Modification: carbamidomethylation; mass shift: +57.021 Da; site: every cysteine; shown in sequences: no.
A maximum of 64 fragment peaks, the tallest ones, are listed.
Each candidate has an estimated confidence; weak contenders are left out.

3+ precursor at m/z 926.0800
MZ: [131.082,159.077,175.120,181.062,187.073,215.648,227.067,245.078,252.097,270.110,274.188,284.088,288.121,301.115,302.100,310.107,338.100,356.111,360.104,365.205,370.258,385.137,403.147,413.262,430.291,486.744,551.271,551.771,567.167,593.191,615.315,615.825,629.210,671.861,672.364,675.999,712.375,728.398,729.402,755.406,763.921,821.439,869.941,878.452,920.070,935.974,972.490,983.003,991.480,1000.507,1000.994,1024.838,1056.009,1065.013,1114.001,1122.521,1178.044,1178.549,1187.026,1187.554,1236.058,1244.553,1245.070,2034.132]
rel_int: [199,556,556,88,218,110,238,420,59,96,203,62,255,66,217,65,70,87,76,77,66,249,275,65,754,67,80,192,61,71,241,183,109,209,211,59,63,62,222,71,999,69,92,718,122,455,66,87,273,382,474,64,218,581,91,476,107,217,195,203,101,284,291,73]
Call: TGEDEDEEDNDALLKENESPDVRR via the M+1 peak 90%
Calculated monoisotopic mass: 2774.2115 Da
Intensity explained: 80%
Protein match: THO complex subunit 1 (THOC1, Q96FV9)
Protein's organism: Homo sapiens
Measured neutral mass: 2775.218 Da (M+1 peak)
Annotation:
ion	m/z
y1	175.120
y3	430.291
y3^2	215.648
y6	729.402
y6^2	365.205
y8	972.490
y8^2	486.744
y9^2	551.271
y10^2	615.315
y11^2	671.861
y12^2	728.398
y13^2	763.921
y14^2	821.439
y15^2	878.452
y16^2	935.974
y18^2	1065.013
y19^2	1122.521
y21^2	1244.553
b2	159.077
b3	288.121
b4	403.147
y3-NH3	413.262
y6-NH3	712.375
y13-NH3^2	755.406
y15-NH3^2	869.941
y17-H2O^2	991.480
y18-H2O^2	1056.009
y19-NH3^2	1114.001
y20-H2O^2	1178.044
y20-NH3^2	1178.549
y21-NH3^2	1236.058
b3-H2O	270.110
b4-H2O	385.137
b6-H2O	629.210
a2	131.082
precursor-NH3^3	920.070
int. GE	187.073
int. ED-H2O	227.067
int. ED	245.078
int. GED-H2O	284.088
int. NDA	301.115
int. GED	302.100
int. DED	360.104
y9^2 isotope	551.771
y11^2 isotope	672.364

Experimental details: The origin of the sample is Homo sapiens. Proteins were subjected to digestion with trypsin. Ion dissociation was performed by HCD.